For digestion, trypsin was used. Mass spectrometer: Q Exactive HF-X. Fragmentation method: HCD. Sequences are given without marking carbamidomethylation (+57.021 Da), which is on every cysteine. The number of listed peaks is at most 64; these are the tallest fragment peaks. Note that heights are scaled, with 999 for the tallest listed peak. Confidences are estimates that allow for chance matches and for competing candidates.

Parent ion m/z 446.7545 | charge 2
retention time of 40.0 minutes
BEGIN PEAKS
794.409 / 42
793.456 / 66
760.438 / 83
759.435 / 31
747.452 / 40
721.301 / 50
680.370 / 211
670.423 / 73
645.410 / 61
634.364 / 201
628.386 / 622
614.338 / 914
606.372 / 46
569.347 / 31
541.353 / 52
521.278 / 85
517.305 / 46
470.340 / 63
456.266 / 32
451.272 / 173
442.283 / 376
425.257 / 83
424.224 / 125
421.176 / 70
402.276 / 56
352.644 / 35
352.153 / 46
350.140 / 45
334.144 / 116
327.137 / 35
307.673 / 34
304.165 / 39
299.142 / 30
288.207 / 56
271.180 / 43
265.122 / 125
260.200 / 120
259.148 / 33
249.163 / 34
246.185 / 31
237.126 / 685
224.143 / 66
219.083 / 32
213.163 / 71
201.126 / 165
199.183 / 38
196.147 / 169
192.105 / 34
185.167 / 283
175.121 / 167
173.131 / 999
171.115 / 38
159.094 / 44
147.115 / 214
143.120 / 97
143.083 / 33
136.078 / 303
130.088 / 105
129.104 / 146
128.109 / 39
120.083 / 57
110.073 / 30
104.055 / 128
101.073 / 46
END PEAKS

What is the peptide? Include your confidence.
- TYSVPGIR, probability 0.99

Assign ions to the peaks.
immonium Y (136.078); y1 (175.121); a2 (237.126); b2 (265.122); y5++ (271.180); y2 (288.207); b3-H2O (334.144); b3 (352.153); y4-NH3 (425.257); y4 (442.283); y5 (541.353); y6 (628.386)

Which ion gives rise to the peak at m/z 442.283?
The signal at m/z 442.283 is annotated y4: the last 4 residues (PGIR), charge 1+.

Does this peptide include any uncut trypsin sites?
None were missed.

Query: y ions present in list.
y1, y2, y4, y5 and y6.